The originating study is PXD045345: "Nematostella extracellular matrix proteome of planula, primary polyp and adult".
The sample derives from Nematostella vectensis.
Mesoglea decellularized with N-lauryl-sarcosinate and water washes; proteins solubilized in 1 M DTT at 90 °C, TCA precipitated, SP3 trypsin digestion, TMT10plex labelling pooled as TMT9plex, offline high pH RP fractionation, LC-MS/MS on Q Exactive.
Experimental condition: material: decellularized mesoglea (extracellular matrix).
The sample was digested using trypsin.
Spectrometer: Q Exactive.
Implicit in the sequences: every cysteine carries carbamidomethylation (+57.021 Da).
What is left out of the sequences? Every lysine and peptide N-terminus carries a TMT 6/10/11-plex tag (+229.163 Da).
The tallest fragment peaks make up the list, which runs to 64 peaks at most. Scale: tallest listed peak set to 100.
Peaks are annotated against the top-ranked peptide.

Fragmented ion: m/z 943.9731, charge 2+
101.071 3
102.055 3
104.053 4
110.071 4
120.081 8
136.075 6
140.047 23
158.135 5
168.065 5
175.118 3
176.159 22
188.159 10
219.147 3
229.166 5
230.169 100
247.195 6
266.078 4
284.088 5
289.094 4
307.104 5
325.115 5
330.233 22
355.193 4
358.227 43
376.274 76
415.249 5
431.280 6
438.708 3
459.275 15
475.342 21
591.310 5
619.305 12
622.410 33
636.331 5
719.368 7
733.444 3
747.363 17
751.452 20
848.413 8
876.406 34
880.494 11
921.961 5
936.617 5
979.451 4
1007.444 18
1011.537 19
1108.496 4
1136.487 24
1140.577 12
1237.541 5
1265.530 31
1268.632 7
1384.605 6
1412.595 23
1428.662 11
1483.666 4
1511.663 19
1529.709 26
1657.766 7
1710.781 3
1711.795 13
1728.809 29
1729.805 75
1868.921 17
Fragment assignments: whole tag 230.169, y1 376.274, b1 358.227, b5 876.406, y3 622.410, b8 1265.530, y10 1529.709, b7 1136.487, b9 1412.595, a1 330.233, y2 475.342, y4 751.452, y6 1011.537, b10 1511.663, b6 1007.444, b4 747.363, b2 459.275, b3 619.305, y7 1140.577, y5 880.494, y9 1428.662, immonium F 120.081, a5 848.413, y8 1268.632, a4 719.368, a2 431.280, a9 1384.605, a3 591.310, a8 1237.541, a10 1483.666, a7 1108.496, internal CQ 289.094, immonium M 104.053, a6 979.451, immonium E 102.055, immonium Q 101.071, y4-H2O 733.444
Interpretation: QTCQEMEEFVK - 99%
Modified residues: only the fixed ones
Mass error: -0.2 ppm
Intensity explained: 70%
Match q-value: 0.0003
Protein match: Uncharacterized protein (NEMVEDRAFT_v1g246345, A7SNC2)
Protein positions: 31-41
Observed mass: 1885.932 Da